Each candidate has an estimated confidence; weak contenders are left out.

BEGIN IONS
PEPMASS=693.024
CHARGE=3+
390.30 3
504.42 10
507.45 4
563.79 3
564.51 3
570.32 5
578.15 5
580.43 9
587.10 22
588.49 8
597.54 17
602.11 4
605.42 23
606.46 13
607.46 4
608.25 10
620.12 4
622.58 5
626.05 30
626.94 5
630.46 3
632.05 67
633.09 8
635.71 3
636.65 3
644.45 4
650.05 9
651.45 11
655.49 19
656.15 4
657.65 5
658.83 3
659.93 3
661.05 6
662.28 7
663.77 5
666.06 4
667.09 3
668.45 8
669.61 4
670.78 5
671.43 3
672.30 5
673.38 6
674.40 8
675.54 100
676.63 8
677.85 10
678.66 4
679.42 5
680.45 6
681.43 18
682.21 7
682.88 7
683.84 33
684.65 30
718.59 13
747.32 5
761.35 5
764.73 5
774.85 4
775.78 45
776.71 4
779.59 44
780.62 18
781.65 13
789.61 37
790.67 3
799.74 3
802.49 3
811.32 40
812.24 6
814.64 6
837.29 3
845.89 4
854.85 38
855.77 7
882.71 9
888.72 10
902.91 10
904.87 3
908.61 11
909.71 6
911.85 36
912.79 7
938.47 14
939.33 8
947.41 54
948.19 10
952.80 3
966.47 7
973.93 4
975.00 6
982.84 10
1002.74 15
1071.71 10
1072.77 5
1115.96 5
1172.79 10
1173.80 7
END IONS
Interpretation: LAANSAGNDHALQHFGLAAAK
Estimated confidence: 99%
Monoisotopic mass: 2076.0501 Da
Intensity explained: 21%
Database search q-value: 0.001
Taxon: Selaginella moellendorffii
Observed mass: 2076.050 Da
Cleavage: one end was not made by the enzyme
Stretches of unproven order: G7-K21
Fragment matches:
  775.78 y15^2
  811.32 y16^2 +A
  854.85 y17^2 +S
  911.85 y18^2 +N
  608.25 y18^3
  947.41 y19^2 +A
  982.84 y20^2 +A
  655.49 y20^3

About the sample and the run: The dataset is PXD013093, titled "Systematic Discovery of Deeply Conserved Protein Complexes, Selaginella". Source organism: Selaginella moellendorffii. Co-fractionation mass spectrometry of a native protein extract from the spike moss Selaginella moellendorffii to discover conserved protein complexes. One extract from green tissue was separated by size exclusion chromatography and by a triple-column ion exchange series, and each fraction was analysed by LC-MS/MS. Sample conditions: run type: fraction series; material: green tissue; extract: native protein extract, size exclusion chromatography; fraction: SEC fraction 23. Protease for the digest: trypsin. The instrument was Orbitrap Fusion Lumos. Fragment masses are of low resolution, good to about 0.5 m/z.